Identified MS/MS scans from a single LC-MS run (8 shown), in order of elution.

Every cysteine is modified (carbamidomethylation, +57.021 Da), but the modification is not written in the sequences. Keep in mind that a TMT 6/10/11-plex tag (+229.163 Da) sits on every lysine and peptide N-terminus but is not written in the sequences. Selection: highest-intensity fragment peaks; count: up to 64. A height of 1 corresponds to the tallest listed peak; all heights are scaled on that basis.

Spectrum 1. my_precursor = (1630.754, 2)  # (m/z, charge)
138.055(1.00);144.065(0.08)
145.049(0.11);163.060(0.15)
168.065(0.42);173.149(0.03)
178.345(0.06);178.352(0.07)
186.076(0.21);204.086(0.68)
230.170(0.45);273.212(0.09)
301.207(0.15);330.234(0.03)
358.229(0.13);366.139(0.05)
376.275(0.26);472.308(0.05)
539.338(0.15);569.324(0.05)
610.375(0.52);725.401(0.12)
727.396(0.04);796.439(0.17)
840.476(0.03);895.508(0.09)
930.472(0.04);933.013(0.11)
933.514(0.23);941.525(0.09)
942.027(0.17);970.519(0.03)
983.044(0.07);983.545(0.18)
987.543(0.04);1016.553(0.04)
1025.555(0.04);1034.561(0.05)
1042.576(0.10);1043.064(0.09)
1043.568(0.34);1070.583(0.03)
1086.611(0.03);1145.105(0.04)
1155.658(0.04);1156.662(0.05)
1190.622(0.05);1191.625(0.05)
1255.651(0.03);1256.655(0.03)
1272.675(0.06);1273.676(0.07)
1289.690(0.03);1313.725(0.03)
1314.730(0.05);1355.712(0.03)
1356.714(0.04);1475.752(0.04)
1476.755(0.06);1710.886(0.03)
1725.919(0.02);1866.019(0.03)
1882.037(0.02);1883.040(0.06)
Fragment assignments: 138.055 [oxonium HexNAc fragment] | 144.065 [oxonium HexNAc fragment] | 168.065 [oxonium HexNAc-2H2O] | 186.076 [oxonium HexNAc-H2O] | 204.086 [oxonium HexNAc] | 230.170 [intact tag] | 273.212 [a1] | 301.207 [b1] | 330.234 [a2] | 358.229 [b2] | 366.139 [oxonium HexHexNAc] | 376.275 [y1] | 539.338 [y2] | 569.324 [b4] | 610.375 [y3] | 725.401 [y4] | 727.396 [b6] | 796.439 [y5] | 840.476 [b7] | 895.508 [y6] | 941.525 [Y0(2+)] | 942.027 [Y0(2+) iso1] | 970.519 [b8-NH3] | 987.543 [b8] | 1025.555 [y7-NH3] | 1042.576 [y7] | 1043.064 [Y1(2+)] | 1086.611 [b9] | 1155.658 [y8] | 1156.662 [y8 iso1] | 1255.651 [b11-NH3] | 1256.655 [b11-NH3 iso1] | 1272.675 [b11] | 1273.676 [b11 iso1] | 1313.725 [y10] | 1314.730 [y10 iso1] | 1882.037 [Y0]
Peptide: AGPNGTLFVADAYK with an N-glycan of about 1378 Da, composition not settled (prob. 90%)
Measured neutral mass: 3259.493 Da

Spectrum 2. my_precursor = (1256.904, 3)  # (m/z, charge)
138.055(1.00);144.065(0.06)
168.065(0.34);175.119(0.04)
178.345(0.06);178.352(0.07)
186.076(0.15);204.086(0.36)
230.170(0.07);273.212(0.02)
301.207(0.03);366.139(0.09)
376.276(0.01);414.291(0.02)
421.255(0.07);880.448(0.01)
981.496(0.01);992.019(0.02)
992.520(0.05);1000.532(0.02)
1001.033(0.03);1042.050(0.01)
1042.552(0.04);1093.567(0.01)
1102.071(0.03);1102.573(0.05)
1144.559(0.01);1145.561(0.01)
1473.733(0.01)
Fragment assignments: 138.055 [oxonium HexNAc fragment] | 144.065 [oxonium HexNAc fragment] | 168.065 [oxonium HexNAc-2H2O] | 175.119 [y1] | 186.076 [oxonium HexNAc-H2O] | 204.086 [oxonium HexNAc] | 230.170 [intact tag] | 273.212 [a1] | 301.207 [b1] | 366.139 [oxonium HexHexNAc] | 414.291 [b2] | 421.255 [y3] | 880.448 [y8] | 981.496 [y9] | 1000.532 [Y0(2+)] | 1001.033 [Y0(2+) iso1] | 1102.071 [Y1(2+)] | 1102.573 [Y1(2+) iso1] | 1144.559 [y10] | 1145.561 [y10 iso1]
Peptide: ALNGSALYTGSSLDFVR carrying about 1769 Da of N-glycan of unsettled composition (prob. 90%)
Measured neutral mass: 3767.690 Da

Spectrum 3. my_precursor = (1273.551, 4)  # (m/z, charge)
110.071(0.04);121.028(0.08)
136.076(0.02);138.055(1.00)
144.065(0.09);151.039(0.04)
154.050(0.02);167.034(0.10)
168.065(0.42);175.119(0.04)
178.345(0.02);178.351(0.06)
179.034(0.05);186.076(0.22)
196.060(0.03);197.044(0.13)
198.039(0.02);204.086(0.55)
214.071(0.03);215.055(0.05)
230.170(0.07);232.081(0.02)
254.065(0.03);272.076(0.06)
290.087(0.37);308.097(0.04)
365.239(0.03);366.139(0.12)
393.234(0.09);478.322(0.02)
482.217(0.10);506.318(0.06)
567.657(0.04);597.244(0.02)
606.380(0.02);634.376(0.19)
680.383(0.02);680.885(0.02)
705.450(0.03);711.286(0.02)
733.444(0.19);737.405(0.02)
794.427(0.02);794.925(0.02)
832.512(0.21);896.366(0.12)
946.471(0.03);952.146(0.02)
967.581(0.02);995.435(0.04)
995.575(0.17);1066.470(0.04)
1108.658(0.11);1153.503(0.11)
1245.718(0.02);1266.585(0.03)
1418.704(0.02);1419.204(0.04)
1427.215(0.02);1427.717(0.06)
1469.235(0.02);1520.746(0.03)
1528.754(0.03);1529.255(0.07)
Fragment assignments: 110.071 [imm H] | 136.076 [imm Y] | 138.055 [oxonium HexNAc fragment] | 144.065 [oxonium HexNAc fragment] | 168.065 [oxonium HexNAc-2H2O] | 175.119 [y1] | 186.076 [oxonium HexNAc-H2O] | 204.086 [oxonium HexNAc] | 230.170 [intact tag] | 290.087 [oxonium NeuGc-H2O] | 308.097 [oxonium NeuGc] | 365.239 [a1] | 366.139 [oxonium HexHexNAc] | 393.234 [b1] | 478.322 [a2] | 482.217 [y3] | 506.318 [b2] | 597.244 [y4] | 606.380 [a3] | 634.376 [b3] | 680.383 [b9(2+)] | 680.885 [b9(2+) iso1] | 705.450 [a4] | 711.286 [y5] | 733.444 [b4] | 737.405 [b10(2+)] | 794.427 [b11(2+)] | 794.925 [b11(2+) iso1] | 832.512 [b5] | 896.366 [y7] | 967.581 [a6] | 995.435 [y8] | 995.575 [b6] | 1066.470 [y9] | 1108.658 [b7] | 1153.503 [y10] | 1245.718 [b8] | 1266.585 [y11] | 1427.215 [Y0(2+)] | 1427.717 [Y0(2+) iso1] | 1528.754 [Y1(2+)] | 1529.255 [Y1(2+) iso1]
Peptide: YIQVVYLHNNN(HexNAc4Hex5NeuGc2)ISAVGQNDFCR isolated at M+1 (prob. 90%)
Formula: C207[13C]4H330N41[15N]O100S; Bonds covered: 19 of 21; Measured neutral mass: 5090.175 Da (M+1 peak)

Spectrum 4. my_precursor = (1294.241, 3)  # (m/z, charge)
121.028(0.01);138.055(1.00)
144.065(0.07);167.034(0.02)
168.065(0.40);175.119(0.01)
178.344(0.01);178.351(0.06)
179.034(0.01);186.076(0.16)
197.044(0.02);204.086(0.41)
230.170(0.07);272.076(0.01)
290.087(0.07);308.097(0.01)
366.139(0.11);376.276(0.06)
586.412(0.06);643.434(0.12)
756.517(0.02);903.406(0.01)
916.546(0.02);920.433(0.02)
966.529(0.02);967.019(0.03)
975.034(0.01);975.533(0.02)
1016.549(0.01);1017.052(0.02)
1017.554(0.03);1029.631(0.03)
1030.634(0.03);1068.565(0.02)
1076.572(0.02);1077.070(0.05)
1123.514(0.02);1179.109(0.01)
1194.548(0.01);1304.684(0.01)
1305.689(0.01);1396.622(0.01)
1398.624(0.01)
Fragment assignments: 138.055 [oxonium HexNAc fragment] | 144.065 [oxonium HexNAc fragment] | 168.065 [oxonium HexNAc-2H2O] | 186.076 [oxonium HexNAc-H2O] | 204.086 [oxonium HexNAc] | 230.170 [intact tag] | 366.139 [oxonium HexHexNAc] | 376.276 [y1] | 586.412 [y3] | 643.434 [y4] | 756.517 [y5] | 903.406 [b6-NH3] | 916.546 [y6] | 920.433 [b6] | 975.034 [Y0(2+)] | 975.533 [Y0(2+) iso1] | 1029.631 [y7] | 1030.634 [y7 iso1] | 1076.572 [Y1(2+)] | 1304.684 [y9] | 1305.689 [y9 iso1]
Peptide: NSTLCDLCIGPLK carrying about 1931 Da of N-glycan of unsettled composition, taking the precursor as the M+1 isotope peak (prob. 90%)
Measured neutral mass: 3879.701 Da

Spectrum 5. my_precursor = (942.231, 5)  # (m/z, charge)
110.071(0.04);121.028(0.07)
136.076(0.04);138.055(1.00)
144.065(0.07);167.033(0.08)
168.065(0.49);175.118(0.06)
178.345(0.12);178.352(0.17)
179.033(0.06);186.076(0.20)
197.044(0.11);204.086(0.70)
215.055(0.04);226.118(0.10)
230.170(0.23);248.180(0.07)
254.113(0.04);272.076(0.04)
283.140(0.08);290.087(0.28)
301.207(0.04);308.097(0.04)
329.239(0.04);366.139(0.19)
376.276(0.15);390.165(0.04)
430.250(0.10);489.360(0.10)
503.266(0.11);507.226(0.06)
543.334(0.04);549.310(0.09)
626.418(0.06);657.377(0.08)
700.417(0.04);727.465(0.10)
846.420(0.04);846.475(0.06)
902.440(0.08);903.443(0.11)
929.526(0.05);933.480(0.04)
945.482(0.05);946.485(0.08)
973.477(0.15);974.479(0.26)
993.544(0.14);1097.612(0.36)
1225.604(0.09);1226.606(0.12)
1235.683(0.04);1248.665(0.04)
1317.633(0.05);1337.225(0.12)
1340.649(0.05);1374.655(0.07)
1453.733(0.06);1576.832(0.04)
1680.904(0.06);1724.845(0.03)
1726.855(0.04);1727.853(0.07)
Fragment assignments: 110.071 [imm H] | 138.055 [oxonium HexNAc fragment] | 144.065 [oxonium HexNAc fragment] | 168.065 [oxonium HexNAc-2H2O] | 186.076 [oxonium HexNAc-H2O] | 204.086 [oxonium HexNAc] | 230.170 [intact tag] | 290.087 [oxonium NeuGc-H2O] | 308.097 [oxonium NeuGc] | 329.239 [b1] | 366.139 [oxonium HexHexNAc] | 376.276 [y1] | 489.360 [y2] | 549.310 [y8(2+)] | 626.418 [y3] | 727.465 [y4] | 929.526 [y6] | 1097.612 [y8] | 1235.683 [Y0(2+)] | 1337.225 [Y1(2+)] | 1680.904 [y14]
Peptide: VNLSFPSAQSLPASDTHLK with an N-glycan of about 2237 Da, composition not settled (prob. 90%)
Measured neutral mass: 4706.119 Da

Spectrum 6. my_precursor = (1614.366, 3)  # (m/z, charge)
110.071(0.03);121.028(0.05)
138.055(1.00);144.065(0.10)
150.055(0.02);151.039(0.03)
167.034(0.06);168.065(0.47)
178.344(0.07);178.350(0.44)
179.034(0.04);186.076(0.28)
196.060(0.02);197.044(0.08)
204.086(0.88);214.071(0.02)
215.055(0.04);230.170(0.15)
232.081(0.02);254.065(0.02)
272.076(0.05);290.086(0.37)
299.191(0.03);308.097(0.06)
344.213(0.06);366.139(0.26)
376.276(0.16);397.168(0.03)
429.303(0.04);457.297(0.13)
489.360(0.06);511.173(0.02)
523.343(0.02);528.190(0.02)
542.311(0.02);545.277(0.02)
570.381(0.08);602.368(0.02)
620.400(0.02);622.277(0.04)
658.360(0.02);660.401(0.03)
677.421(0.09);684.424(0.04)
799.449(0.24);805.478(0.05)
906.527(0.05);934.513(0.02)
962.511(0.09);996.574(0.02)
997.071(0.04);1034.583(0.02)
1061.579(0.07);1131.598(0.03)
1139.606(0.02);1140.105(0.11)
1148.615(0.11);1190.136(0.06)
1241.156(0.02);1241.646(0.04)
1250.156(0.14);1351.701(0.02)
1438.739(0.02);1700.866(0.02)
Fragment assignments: 138.055 [oxonium HexNAc fragment] | 144.065 [oxonium HexNAc fragment] | 168.065 [oxonium HexNAc-2H2O] | 186.076 [oxonium HexNAc-H2O] | 204.086 [oxonium HexNAc] | 230.170 [intact tag] | 290.086 [oxonium NeuGc-H2O] | 308.097 [oxonium NeuGc] | 344.213 [b1] | 366.139 [oxonium HexHexNAc] | 376.276 [y1] | 429.303 [a2] | 457.297 [b2] | 489.360 [y2] | 528.190 [oxonium Hex2HexNAc] | 570.381 [b3] | 620.400 [y3] | 660.401 [y4-NH3] | 677.421 [y4] | 684.424 [b4] | 799.449 [b5] | 805.478 [y5] | 906.527 [y6] | 934.513 [a6] | 962.511 [b6] | 1034.583 [y7] | 1061.579 [b7] | 1148.615 [b8] | 1250.156 [Y1(2+)] | 1351.701 [Y2(2+)]
Peptide: NLINDYVSN(HexNAc4Hex5NeuGc3)QTQGMIK isolated at M+1 (prob. 90%)
Formula: C189[13C]8H321N31[15N]2O103S; Bonds covered: 15 of 15; Measured neutral mass: 4840.076 Da (M+1 peak)

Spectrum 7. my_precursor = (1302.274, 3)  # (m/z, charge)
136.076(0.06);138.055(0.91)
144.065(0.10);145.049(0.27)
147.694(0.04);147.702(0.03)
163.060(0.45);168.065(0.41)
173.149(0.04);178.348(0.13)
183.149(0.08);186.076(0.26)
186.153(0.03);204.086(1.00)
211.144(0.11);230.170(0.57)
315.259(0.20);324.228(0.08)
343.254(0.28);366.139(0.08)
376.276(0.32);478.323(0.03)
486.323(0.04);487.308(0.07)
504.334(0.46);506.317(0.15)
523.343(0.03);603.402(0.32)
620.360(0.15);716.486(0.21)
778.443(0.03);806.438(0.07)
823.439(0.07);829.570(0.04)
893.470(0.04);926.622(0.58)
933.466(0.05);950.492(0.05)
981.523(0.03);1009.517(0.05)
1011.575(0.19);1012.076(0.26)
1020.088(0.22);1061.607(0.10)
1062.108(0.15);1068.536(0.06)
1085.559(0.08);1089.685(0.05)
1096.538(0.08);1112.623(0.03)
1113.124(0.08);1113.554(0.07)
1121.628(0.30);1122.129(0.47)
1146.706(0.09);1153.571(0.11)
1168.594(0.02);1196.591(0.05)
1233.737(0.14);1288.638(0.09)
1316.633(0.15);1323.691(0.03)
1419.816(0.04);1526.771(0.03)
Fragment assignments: 136.076 [imm Y] | 138.055 [oxonium HexNAc fragment] | 144.065 [oxonium HexNAc fragment] | 168.065 [oxonium HexNAc-2H2O] | 183.149 [internal PL-CO] | 186.076 [oxonium HexNAc-H2O] | 204.086 [oxonium HexNAc] | 211.144 [internal PL] | 230.170 [intact tag] | 315.259 [a1] | 324.228 [internal PLL] | 343.254 [b1] | 366.139 [oxonium HexHexNAc] | 376.276 [y1] | 478.323 [a2] | 486.323 [y2-H2O] | 487.308 [y2-NH3] | 504.334 [y2] | 506.317 [b2] | 603.402 [y3] | 620.360 [b3] | 716.486 [y4] | 778.443 [a4] | 806.438 [b4] | 829.570 [y5] | 893.470 [b5] | 926.622 [y6] | 933.466 [b6-NH3] | 950.492 [b6] | 1020.088 [Y0(2+)] | 1085.559 [a7] | 1089.685 [y7] | 1096.538 [b7-NH3] | 1113.554 [b7] | 1121.628 [Y1(2+)] | 1122.129 [Y1(2+) iso1] | 1146.706 [y8] | 1233.737 [y9] | 1323.691 [b9] | 1419.816 [y10]
Peptide: IYN(HexNAc2Hex9)WSGYPLLVQK isolated at M+1 (prob. 90%)
Formula: C163[13C]8H269N21[15N]2O78; Bonds covered: 12 of 12; Measured neutral mass: 3903.800 Da (M+1 peak)

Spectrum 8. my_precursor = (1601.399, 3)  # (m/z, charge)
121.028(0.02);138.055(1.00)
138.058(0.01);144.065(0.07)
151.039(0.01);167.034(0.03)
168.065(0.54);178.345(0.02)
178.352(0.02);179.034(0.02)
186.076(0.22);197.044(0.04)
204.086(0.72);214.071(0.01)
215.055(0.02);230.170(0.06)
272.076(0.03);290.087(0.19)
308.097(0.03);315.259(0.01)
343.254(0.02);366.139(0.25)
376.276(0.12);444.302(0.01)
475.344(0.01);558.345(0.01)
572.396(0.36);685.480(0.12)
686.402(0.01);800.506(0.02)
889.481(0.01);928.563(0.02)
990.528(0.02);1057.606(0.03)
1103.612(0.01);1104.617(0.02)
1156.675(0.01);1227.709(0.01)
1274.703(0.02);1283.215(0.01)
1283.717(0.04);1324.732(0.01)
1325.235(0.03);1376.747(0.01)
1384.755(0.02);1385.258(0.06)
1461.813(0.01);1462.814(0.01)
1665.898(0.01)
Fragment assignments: 138.055 [oxonium HexNAc fragment] | 144.065 [oxonium HexNAc fragment] | 168.065 [oxonium HexNAc-2H2O] | 186.076 [oxonium HexNAc-H2O] | 204.086 [oxonium HexNAc] | 230.170 [intact tag] | 290.087 [oxonium NeuGc-H2O] | 308.097 [oxonium NeuGc] | 315.259 [a1] | 343.254 [b1] | 366.139 [oxonium HexHexNAc] | 376.276 [y1] | 444.302 [b2] | 475.344 [y2] | 558.345 [b3] | 572.396 [y3] | 685.480 [y4] | 686.402 [b4] | 800.506 [y5] | 928.563 [y6] | 1057.606 [y7] | 1104.617 [b8] | 1156.675 [y8] | 1227.709 [y9] | 1283.215 [Y0(2+)] | 1283.717 [Y0(2+) iso1] | 1384.755 [Y1(2+)] | 1461.813 [y11] | 1462.814 [y11 iso1] | 1665.898 [y13]
Peptide: LTN(HexNAc4Hex5NeuGc2)QTLGFSFAVEQDIPVK (prob. 90%)
Formula: C196[13C]8H327N31[15N]2O97; Bonds covered: 15 of 18; Measured neutral mass: 4801.175 Da

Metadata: Species listed for the study: Homo sapiens and Mus musculus. Recorded for this sample: material: patient-derived xenograft tumor; clinical group: ER-positive breast cancer; fraction: 05. The digest was prepared with trypsin. MS2 spectra: HCD, acquired on LTQ Orbitrap.